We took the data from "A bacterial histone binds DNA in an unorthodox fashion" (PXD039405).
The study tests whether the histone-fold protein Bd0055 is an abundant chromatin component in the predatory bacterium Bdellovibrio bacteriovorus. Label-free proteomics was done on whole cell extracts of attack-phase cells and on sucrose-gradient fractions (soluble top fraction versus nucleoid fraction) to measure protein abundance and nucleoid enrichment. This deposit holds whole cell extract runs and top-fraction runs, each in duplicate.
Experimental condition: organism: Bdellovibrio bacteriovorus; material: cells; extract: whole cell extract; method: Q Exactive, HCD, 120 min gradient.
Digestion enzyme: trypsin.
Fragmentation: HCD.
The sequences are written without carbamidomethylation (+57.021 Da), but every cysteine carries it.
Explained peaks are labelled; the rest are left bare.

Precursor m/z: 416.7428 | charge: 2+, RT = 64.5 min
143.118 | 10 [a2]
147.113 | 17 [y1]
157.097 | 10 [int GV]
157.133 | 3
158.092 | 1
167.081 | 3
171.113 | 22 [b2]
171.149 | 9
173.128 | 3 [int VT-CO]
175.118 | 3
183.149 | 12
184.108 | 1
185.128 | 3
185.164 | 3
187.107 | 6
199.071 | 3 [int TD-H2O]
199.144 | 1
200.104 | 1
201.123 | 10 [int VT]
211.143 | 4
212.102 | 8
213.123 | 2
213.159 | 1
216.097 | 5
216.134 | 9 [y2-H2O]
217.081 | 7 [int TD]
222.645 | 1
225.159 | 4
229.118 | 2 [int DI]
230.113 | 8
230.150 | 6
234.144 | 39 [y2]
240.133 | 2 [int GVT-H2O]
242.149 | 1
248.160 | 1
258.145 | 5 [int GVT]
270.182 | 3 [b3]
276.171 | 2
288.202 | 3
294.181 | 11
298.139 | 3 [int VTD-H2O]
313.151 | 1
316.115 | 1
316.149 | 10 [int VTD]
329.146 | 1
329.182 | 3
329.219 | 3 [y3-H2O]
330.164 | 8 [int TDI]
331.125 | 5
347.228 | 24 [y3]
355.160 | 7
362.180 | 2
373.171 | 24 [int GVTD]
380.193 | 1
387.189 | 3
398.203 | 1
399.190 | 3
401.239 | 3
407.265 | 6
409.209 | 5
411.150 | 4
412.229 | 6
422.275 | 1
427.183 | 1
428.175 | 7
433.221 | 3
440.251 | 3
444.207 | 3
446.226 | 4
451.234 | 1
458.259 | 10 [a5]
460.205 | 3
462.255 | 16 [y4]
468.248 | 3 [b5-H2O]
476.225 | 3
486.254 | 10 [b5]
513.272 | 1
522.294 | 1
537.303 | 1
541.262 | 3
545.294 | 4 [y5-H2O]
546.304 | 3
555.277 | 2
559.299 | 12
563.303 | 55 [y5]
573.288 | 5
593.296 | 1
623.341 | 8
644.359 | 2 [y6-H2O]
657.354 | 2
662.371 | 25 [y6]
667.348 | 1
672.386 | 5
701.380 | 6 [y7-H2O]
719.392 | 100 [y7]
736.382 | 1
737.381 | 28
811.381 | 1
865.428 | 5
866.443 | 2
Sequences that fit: {"LGVTDISK": "high"}
Modified residues: none | Precursor mass error: +1.0 ppm | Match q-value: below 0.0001 | Protein: enoyl-CoA hydratase (B9G79_09875, A0A1Z3N8R3) | Protein's organism: Bdellovibrio bacteriovorus | Stretches of unproven order: none